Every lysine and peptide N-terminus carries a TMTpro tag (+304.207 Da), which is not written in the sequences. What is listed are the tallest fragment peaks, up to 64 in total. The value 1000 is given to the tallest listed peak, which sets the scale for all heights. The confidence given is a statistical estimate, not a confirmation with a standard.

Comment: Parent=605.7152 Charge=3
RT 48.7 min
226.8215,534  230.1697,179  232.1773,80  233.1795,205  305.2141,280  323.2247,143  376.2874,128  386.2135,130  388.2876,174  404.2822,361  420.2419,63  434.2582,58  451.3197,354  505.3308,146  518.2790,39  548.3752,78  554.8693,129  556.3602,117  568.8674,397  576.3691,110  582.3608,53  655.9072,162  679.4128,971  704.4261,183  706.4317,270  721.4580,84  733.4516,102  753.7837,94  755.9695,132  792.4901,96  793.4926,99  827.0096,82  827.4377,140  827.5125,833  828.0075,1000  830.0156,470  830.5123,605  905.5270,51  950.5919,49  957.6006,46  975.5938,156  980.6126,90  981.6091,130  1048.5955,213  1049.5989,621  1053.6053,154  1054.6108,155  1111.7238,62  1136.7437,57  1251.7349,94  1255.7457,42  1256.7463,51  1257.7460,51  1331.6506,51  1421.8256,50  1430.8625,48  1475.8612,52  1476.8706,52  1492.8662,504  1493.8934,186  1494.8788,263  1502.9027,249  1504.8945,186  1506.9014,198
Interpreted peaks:
305.2141: cleaved tag
376.2874: a1+
404.2822: b1+
451.3197: y1+
505.3308: b2+
548.3752: a3+
556.3602: y4++
568.8674: b5++
576.3691: b3+
582.3608: y2+
655.9072: y6++
679.4128: y3+
704.4261: b4+
706.4317: y7++
733.4516: TAQK internal
1111.7238: y4+
Candidate: VTAQKPMK [high]
PTMs: only the fixed ones | Precursor error: -1.8 ppm | Intensity explained: 29% | Protein match: Organic solvent tolerance-like N-terminal domain-containing protein (Bd0840, Q6MPL1) | Taxon: Bdellovibrio bacteriovorus | Residues whose order the peaks leave open: none

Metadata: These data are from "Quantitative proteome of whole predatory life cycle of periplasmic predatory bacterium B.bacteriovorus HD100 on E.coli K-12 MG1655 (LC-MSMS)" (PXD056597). Derived from Bdellovibrio bacteriovorus HD100. The sample: strain: HD100 and K-12 MG1655; material: cell pellet; genotype: wild type; medium: Ca/HEPES buffer. The proteins were cleaved with trypsin. The mass spectrometer used for acquisition was Orbitrap Fusion Lumos.